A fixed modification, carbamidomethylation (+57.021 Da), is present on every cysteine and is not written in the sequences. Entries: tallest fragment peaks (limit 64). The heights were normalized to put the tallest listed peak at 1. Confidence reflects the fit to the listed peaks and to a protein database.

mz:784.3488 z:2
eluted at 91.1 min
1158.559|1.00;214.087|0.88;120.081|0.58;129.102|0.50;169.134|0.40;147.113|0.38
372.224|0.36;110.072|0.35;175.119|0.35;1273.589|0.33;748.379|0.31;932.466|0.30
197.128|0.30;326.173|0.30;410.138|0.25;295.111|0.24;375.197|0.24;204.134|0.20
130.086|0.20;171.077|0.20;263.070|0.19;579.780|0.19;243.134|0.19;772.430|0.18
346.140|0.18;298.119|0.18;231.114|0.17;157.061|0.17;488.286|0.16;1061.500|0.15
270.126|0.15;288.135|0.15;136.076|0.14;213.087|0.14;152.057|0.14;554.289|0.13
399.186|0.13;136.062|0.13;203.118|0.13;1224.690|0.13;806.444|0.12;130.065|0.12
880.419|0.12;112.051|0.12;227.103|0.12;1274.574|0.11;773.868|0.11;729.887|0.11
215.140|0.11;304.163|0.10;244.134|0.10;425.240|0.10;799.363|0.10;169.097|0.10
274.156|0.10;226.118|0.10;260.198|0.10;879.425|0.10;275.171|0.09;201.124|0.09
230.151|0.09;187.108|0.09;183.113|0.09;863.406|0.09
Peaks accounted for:
m/z 120.081: imm F
m/z 175.119: y1
m/z 231.114: b2-CH4SO
m/z 295.111: b2
m/z 304.163: y2
m/z 346.140: b3-CH4SO
m/z 375.197: y3
m/z 410.138: b3
m/z 488.286: y4
m/z 579.780: y10^2
m/z 772.430: y7
m/z 932.466: y8
m/z 1061.500: y9
m/z 1158.559: y10
m/z 1273.589: y11
Assignment: FM(ox)DPECGNLLAER, very high
Modifications: oxidation on M2
Elemental formula: C65H102N18O23S2
Error: +1.5 ppm
Matched intensity: 33%
Taxon: Caenorhabditis elegans
Order not shown by the fragments: F1-M2, G7-L9

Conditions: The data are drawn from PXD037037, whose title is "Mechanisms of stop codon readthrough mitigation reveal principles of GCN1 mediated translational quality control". Organisms in this study: Caenorhabditis elegans and Homo sapiens. Enzymatic digestion was performed using trypsin. Mass spectrometer Q Exactive HF, fragmentation HCD.